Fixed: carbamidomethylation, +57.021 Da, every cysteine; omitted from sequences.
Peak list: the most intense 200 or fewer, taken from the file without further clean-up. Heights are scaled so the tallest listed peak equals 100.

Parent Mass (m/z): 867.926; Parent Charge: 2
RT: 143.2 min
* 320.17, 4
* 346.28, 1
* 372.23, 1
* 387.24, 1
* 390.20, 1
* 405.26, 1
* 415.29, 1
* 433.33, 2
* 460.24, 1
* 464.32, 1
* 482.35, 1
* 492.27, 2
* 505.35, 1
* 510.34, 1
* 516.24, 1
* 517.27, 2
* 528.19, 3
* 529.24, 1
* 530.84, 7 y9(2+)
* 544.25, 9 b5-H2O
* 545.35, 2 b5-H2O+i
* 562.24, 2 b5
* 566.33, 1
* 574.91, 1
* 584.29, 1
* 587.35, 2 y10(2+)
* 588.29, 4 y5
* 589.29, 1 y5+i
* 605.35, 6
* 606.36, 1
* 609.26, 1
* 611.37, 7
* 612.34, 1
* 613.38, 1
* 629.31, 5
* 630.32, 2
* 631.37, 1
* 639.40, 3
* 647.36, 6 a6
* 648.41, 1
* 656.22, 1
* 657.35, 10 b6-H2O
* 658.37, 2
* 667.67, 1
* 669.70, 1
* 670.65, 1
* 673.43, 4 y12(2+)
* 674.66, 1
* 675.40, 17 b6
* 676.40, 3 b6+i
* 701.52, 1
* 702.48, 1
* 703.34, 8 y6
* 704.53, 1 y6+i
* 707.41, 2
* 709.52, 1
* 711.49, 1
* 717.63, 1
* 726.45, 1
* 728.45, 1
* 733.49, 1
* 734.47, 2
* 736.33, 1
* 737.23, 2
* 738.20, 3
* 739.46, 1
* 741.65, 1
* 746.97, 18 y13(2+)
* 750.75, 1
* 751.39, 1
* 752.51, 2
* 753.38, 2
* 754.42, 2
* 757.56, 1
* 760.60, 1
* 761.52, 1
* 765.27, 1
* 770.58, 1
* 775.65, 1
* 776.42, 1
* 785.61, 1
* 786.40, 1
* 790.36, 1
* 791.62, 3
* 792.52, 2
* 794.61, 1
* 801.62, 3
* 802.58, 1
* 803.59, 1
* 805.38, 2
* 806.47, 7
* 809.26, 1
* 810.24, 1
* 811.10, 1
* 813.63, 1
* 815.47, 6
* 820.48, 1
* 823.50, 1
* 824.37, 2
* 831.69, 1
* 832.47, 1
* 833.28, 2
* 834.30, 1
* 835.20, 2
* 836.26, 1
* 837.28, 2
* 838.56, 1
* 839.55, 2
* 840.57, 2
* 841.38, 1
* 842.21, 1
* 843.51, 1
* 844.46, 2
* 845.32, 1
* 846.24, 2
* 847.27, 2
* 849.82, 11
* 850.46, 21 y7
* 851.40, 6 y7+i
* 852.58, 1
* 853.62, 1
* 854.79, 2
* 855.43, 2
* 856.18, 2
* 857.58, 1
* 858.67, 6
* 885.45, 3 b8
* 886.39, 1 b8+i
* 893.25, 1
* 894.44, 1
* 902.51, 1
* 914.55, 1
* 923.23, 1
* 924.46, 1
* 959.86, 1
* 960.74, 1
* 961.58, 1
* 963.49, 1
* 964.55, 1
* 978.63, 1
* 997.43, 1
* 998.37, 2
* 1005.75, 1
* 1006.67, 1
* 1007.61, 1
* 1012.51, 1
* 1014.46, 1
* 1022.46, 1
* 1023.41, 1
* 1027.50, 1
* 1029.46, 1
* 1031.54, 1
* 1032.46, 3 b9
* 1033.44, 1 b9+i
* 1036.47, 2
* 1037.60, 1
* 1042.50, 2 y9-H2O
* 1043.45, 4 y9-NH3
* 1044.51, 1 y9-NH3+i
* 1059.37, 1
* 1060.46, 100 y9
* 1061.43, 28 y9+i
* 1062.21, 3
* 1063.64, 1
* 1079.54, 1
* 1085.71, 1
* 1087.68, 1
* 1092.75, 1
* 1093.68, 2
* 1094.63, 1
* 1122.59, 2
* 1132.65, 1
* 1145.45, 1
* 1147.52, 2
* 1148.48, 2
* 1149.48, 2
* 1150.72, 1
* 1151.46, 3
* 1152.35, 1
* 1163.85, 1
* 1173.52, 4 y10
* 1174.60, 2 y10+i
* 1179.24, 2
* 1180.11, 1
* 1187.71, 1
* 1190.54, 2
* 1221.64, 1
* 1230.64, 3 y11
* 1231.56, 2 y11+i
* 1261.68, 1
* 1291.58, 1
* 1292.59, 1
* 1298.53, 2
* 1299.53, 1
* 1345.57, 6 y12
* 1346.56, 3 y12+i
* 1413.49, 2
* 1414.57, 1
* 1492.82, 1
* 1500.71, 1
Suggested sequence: ELFN(+0.98)GIPIFDQNGNR
Probability correct: 95%
Calculated mass: 1733.8373 Da | Share of listed intensity explained: 51% | Backbone bonds with an ion: 8 of 14 | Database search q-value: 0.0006 | Neutral mass: 1733.837 Da | Order not fixed by the main ion series: E1-L2, P7-I8, Q11-R15

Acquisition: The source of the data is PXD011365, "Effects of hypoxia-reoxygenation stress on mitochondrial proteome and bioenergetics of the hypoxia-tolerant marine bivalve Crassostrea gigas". The sample derives from Magallana gigas. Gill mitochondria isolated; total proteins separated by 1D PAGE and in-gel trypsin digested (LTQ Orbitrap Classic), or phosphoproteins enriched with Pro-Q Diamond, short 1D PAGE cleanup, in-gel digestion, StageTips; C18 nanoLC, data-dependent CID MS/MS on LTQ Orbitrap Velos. The sample: material: gill mitochondria; extract: phosphoprotein-enriched mitochondrial proteins. Enzyme used for proteolysis: trypsin. Peptide fragmentation: CID. Expect fragment mass errors of up to 0.5 m/z.